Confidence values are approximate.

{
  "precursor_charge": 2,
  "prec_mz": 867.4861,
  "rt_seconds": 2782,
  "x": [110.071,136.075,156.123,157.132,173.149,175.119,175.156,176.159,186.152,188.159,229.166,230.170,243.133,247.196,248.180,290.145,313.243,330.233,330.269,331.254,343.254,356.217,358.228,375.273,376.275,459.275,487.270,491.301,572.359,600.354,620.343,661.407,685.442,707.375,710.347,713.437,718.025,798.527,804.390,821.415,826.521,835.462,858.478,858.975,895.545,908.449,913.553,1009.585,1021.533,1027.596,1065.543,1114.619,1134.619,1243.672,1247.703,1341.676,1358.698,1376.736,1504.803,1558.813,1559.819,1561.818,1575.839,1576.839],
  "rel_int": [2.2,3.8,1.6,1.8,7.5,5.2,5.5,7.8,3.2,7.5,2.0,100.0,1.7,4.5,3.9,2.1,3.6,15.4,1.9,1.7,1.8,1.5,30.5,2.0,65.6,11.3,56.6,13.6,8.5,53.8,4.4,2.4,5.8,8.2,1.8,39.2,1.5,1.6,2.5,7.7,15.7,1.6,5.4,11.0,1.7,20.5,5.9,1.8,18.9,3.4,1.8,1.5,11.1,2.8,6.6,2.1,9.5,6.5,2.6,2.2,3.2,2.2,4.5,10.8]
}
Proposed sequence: [+229.1629]-QELILSNSEDK[+229.1629], confident, 99%
Modified residues: a TMT 6/10/11-plex tag on the N-terminus and a TMT 6/10/11-plex tag on K11; Chemical formula: C69[13C]8H130N16[15N]2O26; Calculated monoisotopic mass: 1732.9613 Da; Precursor error: -2.1 ppm; Intensity explained: 84%; Bonds covered: 10 of 10; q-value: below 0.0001; Taxon: Mus musculus; Observed mass: 1732.958 Da
What each peak is:
  230.170 whole tag
  243.133 internal EL
  330.233 a1
  356.217 internal ELI
  358.228 b1
  376.275 y1
  459.275 a2
  487.270 b2
  491.301 y2
  572.359 a3
  600.354 b3
  620.343 y3
  685.442 a4
  707.375 y4
  713.437 b4
  798.527 a5
  804.390 y5-NH3
  821.415 y5
  826.521 b5
  858.478 prec-H2O 2+
  858.975 prec-NH3 2+
  895.545 b6-H2O
  908.449 y6
  913.553 b6
  1009.585 b7-H2O
  1021.533 y7
  1027.596 b7
  1114.619 b8
  1134.619 y8
  1243.672 b9
  1247.703 y9
  1341.676 b10-NH3
  1358.698 b10
  1376.736 y10

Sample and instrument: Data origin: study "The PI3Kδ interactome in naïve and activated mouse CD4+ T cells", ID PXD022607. This sample is of Mus musculus origin. Enzyme used for proteolysis: trypsin. The measurements used Q Exactive Plus as the mass spectrometer and HCD for fragmentation.